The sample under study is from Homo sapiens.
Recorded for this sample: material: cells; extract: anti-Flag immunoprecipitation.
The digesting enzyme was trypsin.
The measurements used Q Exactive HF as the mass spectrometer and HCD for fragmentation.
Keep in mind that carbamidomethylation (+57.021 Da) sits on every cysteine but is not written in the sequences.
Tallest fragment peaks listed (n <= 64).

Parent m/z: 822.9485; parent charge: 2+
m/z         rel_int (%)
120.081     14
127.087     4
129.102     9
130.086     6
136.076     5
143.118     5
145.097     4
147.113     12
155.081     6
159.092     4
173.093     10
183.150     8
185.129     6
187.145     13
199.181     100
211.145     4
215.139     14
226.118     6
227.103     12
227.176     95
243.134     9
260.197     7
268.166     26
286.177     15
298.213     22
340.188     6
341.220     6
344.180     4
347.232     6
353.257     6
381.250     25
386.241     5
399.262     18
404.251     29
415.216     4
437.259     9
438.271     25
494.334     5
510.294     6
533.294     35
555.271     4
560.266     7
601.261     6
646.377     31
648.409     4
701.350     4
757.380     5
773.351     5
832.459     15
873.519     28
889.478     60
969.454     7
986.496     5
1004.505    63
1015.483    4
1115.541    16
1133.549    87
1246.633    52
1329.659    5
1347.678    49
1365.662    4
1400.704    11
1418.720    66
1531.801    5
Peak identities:
147.113,y1
260.197,y2
347.232,y3
404.251,y4
533.294,y5
646.377,y6
832.459,y7
889.478,y8
1004.505,y9
1133.549,y10
1246.633,y11
1347.678,y12
1418.720,y13
1531.801,y14
227.176,b2
298.213,b3
399.262,b4
129.102,y1-H2O
130.086,y1-NH3
386.241,y4-H2O
986.496,y9-H2O
1115.541,y10-H2O
1329.659,y12-H2O
1400.704,y13-H2O
701.350,y13-NH3²⁺
381.250,b4-H2O
494.334,b5-H2O
199.181,a2
145.097,internal AT-CO
155.081,internal AT-H2O
173.093,internal AT
185.129,internal LA
187.145,internal TL-CO
215.139,internal TL
243.134,internal LE
268.166,internal LAT-H2O
286.177,internal LAT
344.180,internal TLE
415.216,internal ATLE
159.092,Imm-W
Possible sequences:
- ILATLEDGWLEGSLK, 99%
Monoisotopic mass: 1643.8770 Da
Precursor error: +3.3 ppm
Backbone bonds with an ion: 14 of 14
From protein: Dynamin-binding protein (DNMBP, Q6XZF7)
Taxon: Homo sapiens
Observed mass: 1643.882 Da
Order not fixed by the main ion series: none